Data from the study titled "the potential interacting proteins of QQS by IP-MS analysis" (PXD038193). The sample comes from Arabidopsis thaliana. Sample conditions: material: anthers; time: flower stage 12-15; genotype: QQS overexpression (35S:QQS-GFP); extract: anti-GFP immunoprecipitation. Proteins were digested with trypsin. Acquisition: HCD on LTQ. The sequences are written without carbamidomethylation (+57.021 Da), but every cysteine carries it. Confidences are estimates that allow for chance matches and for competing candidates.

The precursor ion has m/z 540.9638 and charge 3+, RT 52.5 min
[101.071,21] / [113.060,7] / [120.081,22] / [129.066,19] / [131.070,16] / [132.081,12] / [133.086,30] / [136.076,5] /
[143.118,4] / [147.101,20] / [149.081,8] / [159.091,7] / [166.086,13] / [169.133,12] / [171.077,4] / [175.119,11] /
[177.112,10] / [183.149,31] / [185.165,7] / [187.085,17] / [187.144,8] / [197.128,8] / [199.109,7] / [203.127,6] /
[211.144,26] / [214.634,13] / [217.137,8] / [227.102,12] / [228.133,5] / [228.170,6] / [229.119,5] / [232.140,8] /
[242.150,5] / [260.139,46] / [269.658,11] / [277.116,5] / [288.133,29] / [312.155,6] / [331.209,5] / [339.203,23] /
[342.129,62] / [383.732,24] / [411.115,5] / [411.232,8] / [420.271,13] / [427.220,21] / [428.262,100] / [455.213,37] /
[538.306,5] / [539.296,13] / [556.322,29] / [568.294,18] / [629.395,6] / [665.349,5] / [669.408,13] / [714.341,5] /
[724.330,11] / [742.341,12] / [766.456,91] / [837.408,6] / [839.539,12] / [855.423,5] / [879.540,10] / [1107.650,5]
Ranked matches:
1. TWPEDILPLQPVGR (99%)
Molecular formula: C75H117N19O21 | Error: +1.5 ppm | Share of listed intensity explained: 70% | Backbone bonds with an ion: 10 of 13 | Residues the ladder does not order: T1-W2, P3-E4, D5-I6
Peak assignments:
ion	m/z
imm Q	101.071
imm W	159.091
internal-PV-CO	169.133
y1	175.119
internal-LP-CO	183.149
internal-PV	197.128
internal-PE-CO	199.109
internal-LP	211.144
y4^2	214.634
internal-PE	227.102
internal-DI	229.119
y2	232.140
internal-LQ	242.150
a2	260.139
b2	288.133
y3	331.209
internal-PLQ	339.203
internal-PED	342.129
y7^2	383.732
y4-NH3	411.232
y4	428.262
internal-PEDI	455.213
y5-NH3	539.296
y5	556.322
internal-PEDIL	568.294
internal-PEDILP	665.349
y6	669.408
a6	714.341
b6-H2O	724.330
b6	742.341
y7	766.456
b7-H2O	837.408
b7	855.423
y8	879.540
y10	1107.650